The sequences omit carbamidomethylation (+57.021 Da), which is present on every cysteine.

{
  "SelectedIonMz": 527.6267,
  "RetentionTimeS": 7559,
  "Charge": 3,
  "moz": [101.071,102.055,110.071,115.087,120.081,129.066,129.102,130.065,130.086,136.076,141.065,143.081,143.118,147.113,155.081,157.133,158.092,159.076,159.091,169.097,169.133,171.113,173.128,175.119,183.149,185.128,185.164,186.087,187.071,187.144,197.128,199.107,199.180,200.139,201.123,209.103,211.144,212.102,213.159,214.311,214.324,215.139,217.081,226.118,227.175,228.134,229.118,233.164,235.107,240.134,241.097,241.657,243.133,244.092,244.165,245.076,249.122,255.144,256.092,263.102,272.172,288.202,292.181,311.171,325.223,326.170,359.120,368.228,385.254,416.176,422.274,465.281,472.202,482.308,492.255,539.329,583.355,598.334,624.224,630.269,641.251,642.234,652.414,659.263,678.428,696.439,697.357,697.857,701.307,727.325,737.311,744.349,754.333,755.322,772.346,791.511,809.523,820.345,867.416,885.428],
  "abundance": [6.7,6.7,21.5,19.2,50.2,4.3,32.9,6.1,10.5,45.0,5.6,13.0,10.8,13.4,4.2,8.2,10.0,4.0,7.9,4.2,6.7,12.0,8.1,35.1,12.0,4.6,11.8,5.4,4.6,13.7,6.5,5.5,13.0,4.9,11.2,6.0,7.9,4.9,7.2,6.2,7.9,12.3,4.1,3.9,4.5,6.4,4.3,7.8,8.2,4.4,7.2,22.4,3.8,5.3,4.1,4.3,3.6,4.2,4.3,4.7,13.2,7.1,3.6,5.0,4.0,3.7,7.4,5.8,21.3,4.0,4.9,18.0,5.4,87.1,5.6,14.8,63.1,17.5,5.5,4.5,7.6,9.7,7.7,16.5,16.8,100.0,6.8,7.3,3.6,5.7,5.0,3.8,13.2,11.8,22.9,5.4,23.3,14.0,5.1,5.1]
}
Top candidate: AAGTDENILLTPPIR, 99%
Mods: none; Precursor error: +0.8 ppm; Matched intensity: 59%; Bond coverage: 10 of 14; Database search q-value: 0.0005; Observed mass: 1579.858 Da; Stretches of unproven order: G3-D5, E6-N7
Explained peaks:
- 175.119: y1+
- 288.202: y2+
- 385.254: y3+
- 482.308: y4+
- 241.657: y4++
- 583.355: y5+
- 292.181: y5++
- 696.439: y6+
- 809.523: y7+
- 143.081: b2+
- 416.176: b5+
- 659.263: b7+
- 772.346: b8+
- 885.428: b9+
- 158.092: y1-NH3+
- 368.228: y3-NH3+
- 465.281: y4-NH3+
- 678.428: y6-H2O+
- 791.511: y7-H2O+
- 641.251: b7-H2O+
- 642.234: b7-NH3+
- 754.333: b8-H2O+
- 755.322: b8-NH3+
- 867.416: b9-H2O+
- 115.087: a2+
- 744.349: a8+
- 101.071: internal-AG-CO
- 129.066: internal-AG
- 141.065: internal-GT-H2O
- 159.076: internal-GT
- 171.113: internal-TP-CO
- 183.149: internal-PI-CO
- 187.144: internal-LT-CO
- 197.128: internal-LT-H2O
- 199.107: internal-TP
- 199.180: internal-IL-CO
- 200.139: internal-NI-CO
- 211.144: internal-PI
- 215.139: internal-LT
- 217.081: internal-TD
- 227.175: internal-IL
- 228.134: internal-NI
- 244.092: internal-EN
- 245.076: internal-DE
- 359.120: internal-DEN
- 472.202: internal-DENI
- 102.055: immonium E

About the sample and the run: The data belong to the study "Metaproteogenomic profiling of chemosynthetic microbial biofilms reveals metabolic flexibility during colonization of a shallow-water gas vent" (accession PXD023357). Digestion enzyme: trypsin.